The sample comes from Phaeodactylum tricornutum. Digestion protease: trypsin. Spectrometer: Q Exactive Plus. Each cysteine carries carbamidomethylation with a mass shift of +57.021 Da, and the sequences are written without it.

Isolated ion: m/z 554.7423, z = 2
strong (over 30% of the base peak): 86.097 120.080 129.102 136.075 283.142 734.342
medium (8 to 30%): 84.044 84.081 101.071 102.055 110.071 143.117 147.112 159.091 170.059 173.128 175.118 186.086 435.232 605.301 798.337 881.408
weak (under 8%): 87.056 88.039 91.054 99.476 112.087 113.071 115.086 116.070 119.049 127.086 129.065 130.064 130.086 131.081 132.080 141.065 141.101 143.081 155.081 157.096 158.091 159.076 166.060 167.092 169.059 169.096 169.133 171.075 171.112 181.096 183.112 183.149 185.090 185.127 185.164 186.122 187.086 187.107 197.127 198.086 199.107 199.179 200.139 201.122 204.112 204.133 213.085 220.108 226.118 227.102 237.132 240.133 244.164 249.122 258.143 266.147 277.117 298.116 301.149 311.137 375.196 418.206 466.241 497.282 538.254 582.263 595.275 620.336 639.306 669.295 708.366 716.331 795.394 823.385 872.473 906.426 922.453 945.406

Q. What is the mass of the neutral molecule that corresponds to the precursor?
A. Using (m/z − 1.00728) × 2, the mass is 1107.470 Da.

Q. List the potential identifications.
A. YFESM[Oxidation]PYR (prob. 0.99)

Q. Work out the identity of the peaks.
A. 175.118 = y1; 435.232 = y3; 582.263 = y4; 669.295 = y5; 798.337 = y6; 945.406 = y7; 311.137 = b2; 158.091 = y1-NH3; 418.206 = y3-NH3; 605.301 = y5-CH4SO; 734.342 = y6-CH4SO; 881.408 = y7-CH4SO; 283.142 = a2; 84.044 = immonium E-H2O; 102.055 = immonium E; 112.087 = immonium R-NH3; 120.080 = immonium F; 136.075 = immonium Y